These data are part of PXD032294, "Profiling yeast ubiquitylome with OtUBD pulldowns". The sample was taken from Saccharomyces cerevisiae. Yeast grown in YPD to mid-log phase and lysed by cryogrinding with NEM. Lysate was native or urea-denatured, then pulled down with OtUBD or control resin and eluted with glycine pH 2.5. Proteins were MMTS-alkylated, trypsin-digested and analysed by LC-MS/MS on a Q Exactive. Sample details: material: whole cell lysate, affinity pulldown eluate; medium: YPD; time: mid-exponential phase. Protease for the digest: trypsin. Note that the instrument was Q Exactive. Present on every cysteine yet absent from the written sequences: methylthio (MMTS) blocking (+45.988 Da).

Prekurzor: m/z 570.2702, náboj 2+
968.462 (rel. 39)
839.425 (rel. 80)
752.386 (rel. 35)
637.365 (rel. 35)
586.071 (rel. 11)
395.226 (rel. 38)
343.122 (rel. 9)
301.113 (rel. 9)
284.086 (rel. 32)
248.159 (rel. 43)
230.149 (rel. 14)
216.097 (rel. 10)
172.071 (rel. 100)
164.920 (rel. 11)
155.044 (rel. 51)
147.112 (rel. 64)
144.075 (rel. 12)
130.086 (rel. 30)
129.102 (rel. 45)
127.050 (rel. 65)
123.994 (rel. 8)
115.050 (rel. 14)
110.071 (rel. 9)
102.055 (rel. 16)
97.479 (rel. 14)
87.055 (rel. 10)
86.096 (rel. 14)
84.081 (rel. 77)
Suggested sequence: GNESDK[GG]FTK
Estimated confidence: good
Modifications: a diglycine remnant of ubiquitin on K6
Molecular formula: C47H74N14O19
Precursor mass error: +0.3 ppm
Explained intensity: 82%
Backbone bonds with an ion: 7 of 8
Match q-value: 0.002
From protein: S-adenosylmethionine permease SAM3 (SAM3, Q08986)
What each peak is: 147.112: y1; 248.159: y2; 395.226: y3; 637.365: y4; 752.386: y5; 839.425: y6; 968.462: y7; 172.071: b2; 301.113: b3; 129.102: y1-H2O; 130.086: y1-NH3; 230.149: y2-H2O; 155.044: b2-NH3; 284.086: b3-NH3; 144.075: a2; 84.081: K-NH3 immonium; 87.055: N immonium; 102.055: E immonium